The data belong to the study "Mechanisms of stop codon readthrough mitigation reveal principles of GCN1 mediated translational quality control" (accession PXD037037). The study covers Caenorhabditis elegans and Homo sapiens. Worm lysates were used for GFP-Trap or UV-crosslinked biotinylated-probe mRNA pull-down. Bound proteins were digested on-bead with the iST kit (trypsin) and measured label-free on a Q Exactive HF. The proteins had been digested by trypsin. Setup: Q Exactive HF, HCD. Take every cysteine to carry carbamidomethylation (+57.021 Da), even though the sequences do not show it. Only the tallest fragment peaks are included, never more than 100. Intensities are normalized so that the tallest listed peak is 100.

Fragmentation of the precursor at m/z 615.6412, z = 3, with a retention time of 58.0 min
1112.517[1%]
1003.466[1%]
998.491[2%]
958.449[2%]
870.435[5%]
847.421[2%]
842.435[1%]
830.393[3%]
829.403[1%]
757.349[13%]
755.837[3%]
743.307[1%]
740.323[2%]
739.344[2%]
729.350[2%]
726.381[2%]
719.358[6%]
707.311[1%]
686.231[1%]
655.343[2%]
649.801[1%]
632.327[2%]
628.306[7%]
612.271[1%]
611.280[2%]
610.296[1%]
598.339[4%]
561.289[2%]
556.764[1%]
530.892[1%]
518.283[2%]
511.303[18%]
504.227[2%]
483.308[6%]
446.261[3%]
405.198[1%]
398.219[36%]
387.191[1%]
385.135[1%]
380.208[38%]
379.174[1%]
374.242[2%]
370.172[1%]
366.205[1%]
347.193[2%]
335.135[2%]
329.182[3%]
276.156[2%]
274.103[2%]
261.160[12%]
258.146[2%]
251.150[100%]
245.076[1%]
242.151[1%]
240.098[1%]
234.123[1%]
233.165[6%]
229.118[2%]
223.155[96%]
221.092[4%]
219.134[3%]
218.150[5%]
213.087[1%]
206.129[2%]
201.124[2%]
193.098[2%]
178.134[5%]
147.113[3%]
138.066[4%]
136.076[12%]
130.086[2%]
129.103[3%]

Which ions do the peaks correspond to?
129.103 -> y1-H2O | 130.086 -> y1-NH3 | 147.113 -> y1 | 201.124 -> y2-NH3 | 218.150 -> y2 | 329.182 -> y3-H2O | 347.193 -> y3 | 370.172 -> b6-H2O++ | 379.174 -> b6++ | 446.261 -> y4 | 561.289 -> y5 | 610.296 -> b5-H2O | 611.280 -> b5-NH3 | 628.306 -> b5 | 632.327 -> y6 | 719.358 -> y7 | 729.350 -> a6 | 739.344 -> b6-H2O | 740.323 -> b6-NH3 | 757.349 -> b6 | 829.403 -> y8-H2O | 830.393 -> y8-NH3 | 842.435 -> a7 | 847.421 -> y8 | 870.435 -> b7 | 958.449 -> y9-NH3 | 998.491 -> b8

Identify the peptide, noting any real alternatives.
QREVDELQQSADVEAK (99%)

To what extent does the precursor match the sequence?
Referenced to the computed m/z of 615.6377, the error is +5.7 ppm.

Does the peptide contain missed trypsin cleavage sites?
The count is 1, after R2.